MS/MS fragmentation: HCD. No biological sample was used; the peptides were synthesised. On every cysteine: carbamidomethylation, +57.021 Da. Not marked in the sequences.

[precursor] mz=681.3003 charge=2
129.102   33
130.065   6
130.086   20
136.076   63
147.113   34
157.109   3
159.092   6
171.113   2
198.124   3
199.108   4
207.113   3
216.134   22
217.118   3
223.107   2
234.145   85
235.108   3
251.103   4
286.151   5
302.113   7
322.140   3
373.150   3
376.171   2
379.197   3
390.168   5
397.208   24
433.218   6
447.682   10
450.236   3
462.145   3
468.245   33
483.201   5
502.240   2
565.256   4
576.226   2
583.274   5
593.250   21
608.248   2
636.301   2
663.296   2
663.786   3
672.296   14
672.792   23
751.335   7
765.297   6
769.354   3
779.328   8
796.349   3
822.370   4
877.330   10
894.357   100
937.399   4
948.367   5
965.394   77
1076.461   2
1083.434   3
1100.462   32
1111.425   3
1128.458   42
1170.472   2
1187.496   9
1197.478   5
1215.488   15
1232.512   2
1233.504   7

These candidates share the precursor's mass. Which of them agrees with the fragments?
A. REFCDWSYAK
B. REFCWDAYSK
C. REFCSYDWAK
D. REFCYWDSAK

B, sequence REFCWDAYSK.

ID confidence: 0.99
Peak annotations: 147.11 is y1, 234.15 is y2, 397.21 is y3, 468.25 is y4, 583.27 is y5, 769.35 is y6, 286.15 is b2, 433.22 is b3, 593.25 is b4, 779.33 is b5, 390.17 is b5²⁺, 894.36 is b6, 447.68 is b6²⁺, 965.39 is b7, 483.20 is b7²⁺, 1128.46 is b8, 1215.49 is b9, 608.25 is b9²⁺, 129.10 is y1-H2O, 130.09 is y1-NH3, 216.13 is y2-H2O, 217.12 is y2-NH3, 379.20 is y3-H2O, 450.24 is y4-H2O, 565.26 is y5-H2O, 751.34 is y6-H2O, 376.17 is y6-H2O²⁺, 576.23 is b4-NH3, 877.33 is b6-NH3, 948.37 is b7-NH3, 1111.43 is b8-NH3, 1197.48 is b9-H2O, 937.40 is a7, 1100.46 is a8, 1187.50 is a9, 672.30 is p-H2O²⁺, 672.79 is p-NH3²⁺, 207.11 is AY-CO internal, 223.11 is YS-CO internal, 235.11 is AY internal, 251.10 is YS internal, 302.11 is WD internal, 322.14 is AYS internal, 373.15 is WDA internal, 462.15 is CWD internal, 136.08 is Imm-Y, 159.09 is Imm-W